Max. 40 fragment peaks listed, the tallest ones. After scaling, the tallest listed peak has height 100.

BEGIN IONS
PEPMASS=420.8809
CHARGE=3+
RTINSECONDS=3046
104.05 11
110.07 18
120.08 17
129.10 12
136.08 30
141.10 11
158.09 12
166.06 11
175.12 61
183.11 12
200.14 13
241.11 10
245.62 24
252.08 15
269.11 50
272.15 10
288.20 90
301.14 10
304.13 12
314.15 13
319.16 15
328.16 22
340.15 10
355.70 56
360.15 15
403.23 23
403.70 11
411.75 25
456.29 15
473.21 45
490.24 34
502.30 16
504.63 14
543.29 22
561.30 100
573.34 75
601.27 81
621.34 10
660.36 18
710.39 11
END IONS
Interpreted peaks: 175.12 = y1 +R | 288.20 = y2 +L | 403.23 = y3 +D | 561.30 = y5 +GT | 660.36 = y6 +V | 473.21 = b4 | 601.27 = b5 +Q | 301.14 = b5 2+ | 158.09 = y1-NH3 | 543.29 = y5-H2O | 272.15 = y5-H2O 2+
Suggested sequence: SRNDQVGTDLR
Match probability: 0.99
Mods: none; Elemental formula: C49H85N19O20; Calculated mass: 1259.6218 Da; Matched intensity: 45%; Cleavages seen: 6 of 10; Observed mass: 1259.621 Da

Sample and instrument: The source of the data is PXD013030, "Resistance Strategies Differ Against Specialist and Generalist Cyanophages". Recorded for this sample: organism: Synechococcus; treatment: cyanophage infection. enzyme=trypsin. Peptides were fragmented with HCD and the spectra were recorded on Q Exactive.